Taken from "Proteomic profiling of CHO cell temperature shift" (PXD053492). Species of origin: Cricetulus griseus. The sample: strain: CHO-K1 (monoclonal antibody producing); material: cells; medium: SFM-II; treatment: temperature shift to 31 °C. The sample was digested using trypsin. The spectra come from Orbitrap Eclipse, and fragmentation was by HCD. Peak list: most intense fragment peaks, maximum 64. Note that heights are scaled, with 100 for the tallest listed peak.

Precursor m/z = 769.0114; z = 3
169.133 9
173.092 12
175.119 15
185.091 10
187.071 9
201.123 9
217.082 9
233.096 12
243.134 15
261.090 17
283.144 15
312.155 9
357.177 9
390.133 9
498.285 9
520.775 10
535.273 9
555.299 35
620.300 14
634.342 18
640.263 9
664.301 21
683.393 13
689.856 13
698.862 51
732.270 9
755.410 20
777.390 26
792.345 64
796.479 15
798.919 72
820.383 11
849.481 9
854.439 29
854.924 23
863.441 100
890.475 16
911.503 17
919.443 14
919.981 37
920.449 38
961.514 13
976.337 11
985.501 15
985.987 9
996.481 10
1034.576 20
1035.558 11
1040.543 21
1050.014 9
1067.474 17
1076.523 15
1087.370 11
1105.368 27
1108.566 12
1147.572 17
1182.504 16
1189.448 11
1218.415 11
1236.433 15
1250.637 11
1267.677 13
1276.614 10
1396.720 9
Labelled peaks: 792.345 -> y7, 1067.474 -> y9, 1182.504 -> y10, 283.144 -> a2, 175.119 -> y1, 620.300 -> y5, 640.263 -> b5
Possible sequences:
- FYEAELEQLDFQGDTEQSR, good, 90%
Molecular formula: C100H145N25O38; Calculated mass: 2304.0182 Da; Mass error: -2.5 ppm; Explained intensity: 13%; Residues whose order the peaks leave open: F1-E5, L6-L9, F11-Q12, G13-D14, T15-S18
Likely co-fragmented peptide: ATEDGEEDEEMIESIENLEDLKGHSVR/4 at m/z 769.35, with 173.092 -> b2, 555.299 -> y5, 683.393 -> y6, 732.270 -> b7, 796.479 -> y7, 911.503 -> y8, 976.337 -> b9, 1040.543 -> y9, 1267.677 -> y11, 1396.720 -> y12